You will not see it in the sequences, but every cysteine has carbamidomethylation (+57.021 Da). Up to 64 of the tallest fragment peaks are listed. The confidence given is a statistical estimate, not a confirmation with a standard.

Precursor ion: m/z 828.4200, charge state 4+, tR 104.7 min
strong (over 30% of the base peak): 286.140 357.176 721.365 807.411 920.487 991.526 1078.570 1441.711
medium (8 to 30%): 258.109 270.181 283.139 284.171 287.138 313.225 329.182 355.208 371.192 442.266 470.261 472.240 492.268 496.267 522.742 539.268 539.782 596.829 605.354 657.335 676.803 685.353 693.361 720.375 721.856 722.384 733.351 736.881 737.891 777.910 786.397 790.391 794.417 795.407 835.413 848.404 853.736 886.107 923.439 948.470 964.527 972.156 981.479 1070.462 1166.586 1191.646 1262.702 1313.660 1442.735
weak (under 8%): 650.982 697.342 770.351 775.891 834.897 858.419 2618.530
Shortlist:
#1 GKKVADALTNAVAHVDDMPN[+0.9840]ALSALSDLHAHK, probability 80%
#2 GKKVADALTN[+0.9840]AVAHVDDMPNALSALSDLHAHK, probability 5%
From protein: Hemoglobin subunit alpha (HBA1, P69905) | Species: Homo sapiens | Neutral mass: 3309.651 Da
Interpreted peaks (top candidate):
| m/z | ion |
|---|---|
| 258.109 | int ADA |
| 284.171 | y2 |
| 286.140 | int VAD |
| 329.182 | int LTN |
| 355.208 | y3 |
| 357.176 | int VADA |
| 371.192 | int ADAL |
| 492.268 | y4 |
| 496.267 | y9²⁺ |
| 539.782 | y10²⁺ |
| 605.354 | y5 |
| 720.375 | y6 |
| 737.891 | y14²⁺ |
| 790.391 | y7-NH3 |
| 807.411 | y7 |
| 920.487 | y8 |
| 991.526 | y9 |
| 1078.570 | y10 |
| 1191.646 | y11 |
| 1262.702 | y12 |

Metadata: Derived from Homo sapiens. Conditions of this sample: material: cord blood-derived erythroid cells; fraction: SCX fraction 4; method: Q Exactive, label-free. Method used for fragmentation: HCD.